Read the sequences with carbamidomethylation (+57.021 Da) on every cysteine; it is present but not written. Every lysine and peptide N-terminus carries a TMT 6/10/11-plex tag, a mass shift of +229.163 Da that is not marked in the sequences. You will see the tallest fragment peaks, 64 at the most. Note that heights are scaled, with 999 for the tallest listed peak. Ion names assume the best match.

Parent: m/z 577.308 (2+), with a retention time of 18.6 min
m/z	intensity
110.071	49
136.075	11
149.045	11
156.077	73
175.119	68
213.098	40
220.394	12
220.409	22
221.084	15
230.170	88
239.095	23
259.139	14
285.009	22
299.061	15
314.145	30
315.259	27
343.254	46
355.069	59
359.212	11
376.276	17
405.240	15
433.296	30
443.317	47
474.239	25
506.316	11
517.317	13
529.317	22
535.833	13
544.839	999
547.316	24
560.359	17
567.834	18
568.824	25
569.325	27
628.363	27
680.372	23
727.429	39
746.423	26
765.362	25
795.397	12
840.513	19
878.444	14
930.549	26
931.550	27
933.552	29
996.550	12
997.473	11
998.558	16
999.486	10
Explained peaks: 175.119 y(1), 680.372 y(6), 795.397 y(7), 359.212 b(1), 474.239 b(2), 765.362 b(5), 878.444 b(6), 259.139 y(2)-NH3, 136.075 immonium Y, 230.170 intact tag
Best match: EDAYGLTR
Conf.: 0.90
Calculated mass: 1152.5978 Da
From protein: Phosphoribosylglycinamide formyltransferase (purN, A0A6P1ZHU8)
Position in protein: 38-45
Taxon: Oceanidesulfovibrio marinus
Measured neutral mass: 1152.601 Da

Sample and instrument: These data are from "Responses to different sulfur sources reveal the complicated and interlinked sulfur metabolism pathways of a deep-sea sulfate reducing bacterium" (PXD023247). Species sampled: Oceanidesulfovibrio marinus. The enzyme used for digestion was trypsin. The mass spectrometer used was Q Exactive Plus, with HCD as the fragmentation method.